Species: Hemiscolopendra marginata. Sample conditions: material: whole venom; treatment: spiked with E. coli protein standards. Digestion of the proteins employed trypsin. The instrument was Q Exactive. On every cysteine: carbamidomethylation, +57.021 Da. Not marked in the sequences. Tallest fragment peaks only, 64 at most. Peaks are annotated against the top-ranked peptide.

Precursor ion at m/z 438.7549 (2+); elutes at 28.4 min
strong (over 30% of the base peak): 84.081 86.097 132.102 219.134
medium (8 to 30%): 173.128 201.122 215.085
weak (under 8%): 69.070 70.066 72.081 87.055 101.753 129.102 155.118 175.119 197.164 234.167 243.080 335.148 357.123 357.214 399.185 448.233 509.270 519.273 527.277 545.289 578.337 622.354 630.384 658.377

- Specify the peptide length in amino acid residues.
  Length: 8 residues.

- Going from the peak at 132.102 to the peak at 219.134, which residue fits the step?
  A difference of 87.032 is observed; it matches serine (S), residue mass 87.032.

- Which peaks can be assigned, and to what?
  y1 at 132.102, y2 at 219.134, b3 at 357.214, b5 at 545.289, b6 at 658.377, y2-18 at 201.122, b5-18 at 527.277, a6 at 630.384, immonium K-17 at 84.081, immonium L/I at 86.097

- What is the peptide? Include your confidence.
  1) KLDSTISL: very strong

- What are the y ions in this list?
  y1 and y2.

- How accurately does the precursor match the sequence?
  Calculated m/z: 438.7555; error: -1.3 ppm.

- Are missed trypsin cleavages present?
  The enzyme failed to cut after K1, giving a count of 1.

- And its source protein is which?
  SLPTX16 (A0A646QCL1), residues 110 to 117.